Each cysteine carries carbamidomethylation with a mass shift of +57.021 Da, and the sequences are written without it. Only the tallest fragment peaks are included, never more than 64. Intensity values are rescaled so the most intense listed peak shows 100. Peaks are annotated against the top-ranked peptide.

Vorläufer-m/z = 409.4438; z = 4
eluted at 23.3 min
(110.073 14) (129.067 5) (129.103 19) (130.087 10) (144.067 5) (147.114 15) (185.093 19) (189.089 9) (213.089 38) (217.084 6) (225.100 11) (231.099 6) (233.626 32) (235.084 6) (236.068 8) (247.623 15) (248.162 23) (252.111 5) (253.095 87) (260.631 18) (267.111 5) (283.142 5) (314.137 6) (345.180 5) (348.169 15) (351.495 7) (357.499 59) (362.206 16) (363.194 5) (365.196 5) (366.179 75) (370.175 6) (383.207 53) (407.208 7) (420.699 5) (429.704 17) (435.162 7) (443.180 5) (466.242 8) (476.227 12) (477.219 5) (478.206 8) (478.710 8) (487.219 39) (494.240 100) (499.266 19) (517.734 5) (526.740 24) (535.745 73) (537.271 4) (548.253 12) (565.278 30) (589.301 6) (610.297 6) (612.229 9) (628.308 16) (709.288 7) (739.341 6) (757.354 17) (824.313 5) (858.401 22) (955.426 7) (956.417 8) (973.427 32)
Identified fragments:
147.11 y(1)+ +K
248.16 y(2)+ +T
362.21 y(3)+ +N
499.27 y(4)+ +H
628.31 y(5)+ +E
757.35 y(6)+ +E
858.40 y(7)+ +T
429.70 y(7)++
973.43 y(8)+ +D
487.22 y(8)++
535.75 y(9)++ +P
357.50 y(9)+++
253.10 b(2)+ +DH
366.18 b(3)+ +L
494.24 b(4)+ +Q
247.62 b(4)++
565.28 b(5)+ +A
283.14 b(5)++
129.10 y(1)-H2O+
130.09 y(1)-NH3+
345.18 y(3)-NH3+
610.30 y(5)-H2O+
739.34 y(6)-H2O+
370.18 y(6)-H2O++
420.70 y(7)-H2O++
955.43 y(8)-H2O+
478.71 y(8)-NH3++
526.74 y(9)-H2O++
235.08 b(2)-H2O+
348.17 b(3)-H2O+
476.23 b(4)-H2O+
548.25 b(5)-NH3+
225.10 a(2)+
466.24 a(4)+
185.09 internal PD-CO
189.09 internal DT-CO
213.09 internal PD
217.08 internal DT
231.10 internal TE
252.11 internal HN
267.11 internal EH
314.14 internal PDT
443.18 internal PDTE
709.29 internal PDTEEH
110.07 imm(H)
Proposed peptide: DHLQAPDTEEHNTK
Posterior probability: 99%
Modified residues: none | Theoretical neutral mass: 1633.7332 Da | Cleavages seen: 12 of 13 | Order not fixed by the main ion series: D1-H2

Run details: Biological source: Homo sapiens. Protease used: trypsin. Precursors were fragmented using HCD.